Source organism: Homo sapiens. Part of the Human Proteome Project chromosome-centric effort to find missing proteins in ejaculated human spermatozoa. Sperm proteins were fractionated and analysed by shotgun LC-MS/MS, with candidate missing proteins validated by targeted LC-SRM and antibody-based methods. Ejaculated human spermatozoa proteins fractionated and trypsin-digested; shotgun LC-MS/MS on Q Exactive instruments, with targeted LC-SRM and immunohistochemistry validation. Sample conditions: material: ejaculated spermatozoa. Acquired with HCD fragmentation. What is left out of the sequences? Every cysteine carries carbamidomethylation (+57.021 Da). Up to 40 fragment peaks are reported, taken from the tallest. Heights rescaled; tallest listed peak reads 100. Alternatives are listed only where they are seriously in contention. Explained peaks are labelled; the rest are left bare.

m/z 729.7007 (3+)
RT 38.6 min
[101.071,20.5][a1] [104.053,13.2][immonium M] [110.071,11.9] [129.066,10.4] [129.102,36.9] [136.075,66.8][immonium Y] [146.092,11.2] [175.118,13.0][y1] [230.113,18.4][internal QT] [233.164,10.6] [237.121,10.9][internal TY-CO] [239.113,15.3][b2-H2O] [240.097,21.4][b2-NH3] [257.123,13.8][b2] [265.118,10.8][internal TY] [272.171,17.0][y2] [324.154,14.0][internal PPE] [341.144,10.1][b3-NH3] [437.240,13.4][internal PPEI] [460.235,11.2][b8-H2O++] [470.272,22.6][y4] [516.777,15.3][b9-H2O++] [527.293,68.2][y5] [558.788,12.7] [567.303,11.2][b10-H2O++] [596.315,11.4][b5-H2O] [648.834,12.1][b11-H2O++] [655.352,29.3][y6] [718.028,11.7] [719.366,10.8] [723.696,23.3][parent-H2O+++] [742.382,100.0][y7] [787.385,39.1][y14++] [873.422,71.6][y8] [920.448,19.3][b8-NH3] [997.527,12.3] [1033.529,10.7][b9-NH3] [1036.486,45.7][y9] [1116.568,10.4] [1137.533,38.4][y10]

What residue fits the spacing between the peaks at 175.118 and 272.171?
Spacing 97.053 -> proline (P), residue mass 97.053.

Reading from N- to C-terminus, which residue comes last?
It is arginine (R).

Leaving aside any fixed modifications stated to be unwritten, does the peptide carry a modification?
Nope.

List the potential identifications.
1) QQTQKPPEITYMSQGPTPR (almost certain, 99%)

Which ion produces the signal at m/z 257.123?
m/z 257.123 is due to b2, that is, the first 2 residues (QQ), charge 1+.